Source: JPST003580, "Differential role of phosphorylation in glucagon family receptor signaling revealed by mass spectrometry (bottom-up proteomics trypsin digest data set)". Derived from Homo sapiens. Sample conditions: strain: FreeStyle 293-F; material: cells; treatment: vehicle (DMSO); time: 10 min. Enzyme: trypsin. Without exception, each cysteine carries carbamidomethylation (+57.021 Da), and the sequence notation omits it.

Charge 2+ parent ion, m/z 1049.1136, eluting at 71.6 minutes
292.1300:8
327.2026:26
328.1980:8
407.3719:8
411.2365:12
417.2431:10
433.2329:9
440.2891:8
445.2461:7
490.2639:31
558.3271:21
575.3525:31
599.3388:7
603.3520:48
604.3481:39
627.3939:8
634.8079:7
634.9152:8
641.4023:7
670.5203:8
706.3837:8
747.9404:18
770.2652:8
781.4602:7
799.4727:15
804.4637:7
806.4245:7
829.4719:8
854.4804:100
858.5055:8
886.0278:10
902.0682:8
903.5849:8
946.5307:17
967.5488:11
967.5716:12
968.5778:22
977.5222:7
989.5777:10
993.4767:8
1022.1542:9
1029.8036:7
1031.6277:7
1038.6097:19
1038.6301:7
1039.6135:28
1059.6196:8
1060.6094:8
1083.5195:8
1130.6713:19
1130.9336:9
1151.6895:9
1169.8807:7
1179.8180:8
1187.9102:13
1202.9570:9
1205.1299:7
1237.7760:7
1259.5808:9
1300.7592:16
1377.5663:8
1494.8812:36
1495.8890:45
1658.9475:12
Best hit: VIGGLYPVFLAIPVNGGLAAR [90%]
Mods: none | Precursor mass error: -0.9 ppm | Intensity explained: 49% | Bond coverage: 8 of 20 | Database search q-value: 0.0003 | Taxon: Homo sapiens | Measured neutral mass: 2096.213 Da | Residues whose order the peaks leave open: V1-G4, P7-V8, P13-R21
Labelled peaks: b4+ at 327.2026 | b5+ at 440.2891 | a6+ at 575.3525 | b6+ at 603.3520 | PVFLAI internal at 641.4023 | y15++ at 747.9404 | b8-H2O+ at 781.4602 | b8+ at 799.4727 | y16++ at 829.4719 | y9+ at 854.4804 | y17++ at 886.0278 | b9+ at 946.5307 | y10+ at 967.5716 | a10+ at 1031.6277 | y11+ at 1038.6097 | b10+ at 1059.6196 | b11+ at 1130.6713 | y12+ at 1151.6895 | y15+ at 1494.8812 | y15+ isotope at 1495.8890